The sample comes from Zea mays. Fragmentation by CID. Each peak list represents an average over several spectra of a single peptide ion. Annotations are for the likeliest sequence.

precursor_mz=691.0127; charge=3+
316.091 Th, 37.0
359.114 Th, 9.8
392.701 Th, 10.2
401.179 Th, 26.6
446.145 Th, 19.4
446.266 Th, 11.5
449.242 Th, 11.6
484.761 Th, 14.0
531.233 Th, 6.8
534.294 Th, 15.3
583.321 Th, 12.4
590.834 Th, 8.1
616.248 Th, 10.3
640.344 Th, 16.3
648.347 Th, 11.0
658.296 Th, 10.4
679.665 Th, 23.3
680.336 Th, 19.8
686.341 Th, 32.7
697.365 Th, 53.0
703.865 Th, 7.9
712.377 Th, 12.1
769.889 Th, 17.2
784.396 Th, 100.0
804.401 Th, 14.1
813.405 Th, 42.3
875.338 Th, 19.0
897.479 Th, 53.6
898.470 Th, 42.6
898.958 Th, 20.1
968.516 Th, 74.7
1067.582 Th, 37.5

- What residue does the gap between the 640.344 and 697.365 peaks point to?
  Observed difference: 57.021. Matching residue: glycine (G). Residue mass: 57.021.

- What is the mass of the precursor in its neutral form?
  It comes to 2070.016 Da, via (m/z − 1.00728) × 3.

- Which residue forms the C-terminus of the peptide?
  R (arginine).

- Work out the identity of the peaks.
  446.27: y4+ | 583.32: y5+ +H | 640.34: y6+ +G | 697.37: y7+ +G | 784.40: y8+ +S | 392.70: y8++ | 897.48: y9+ +L | 449.24: y9++ | 968.52: y10+ +A | 484.76: y10++ | 1067.58: y11+ +V | 534.29: y11++ | 590.83: y12++ +I | 648.35: y13++ +D | 712.38: y14++ +Q | 769.89: y15++ +D | 813.41: y16++ +S | 680.34: y7-NH3+ | 703.87: y14-NH3++ | 804.40: y16-H2O++ | 316.09: b3-NH3+ | 359.11: internal-DQD | 446.15: internal-SDQD | 898.47: y9+ 13C

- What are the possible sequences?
  #1 QM[+15.9949]GLSDQDIVALSGGHTLGR - 0.99

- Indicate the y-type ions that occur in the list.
  y4, y5, y6, y7, y8, y9, y10, y11, y12, y13, y14, y15 and y16.

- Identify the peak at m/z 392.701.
  It is y8++ at m/z 392.701: the last 8 residues (SGGHTLGR), charge 2+.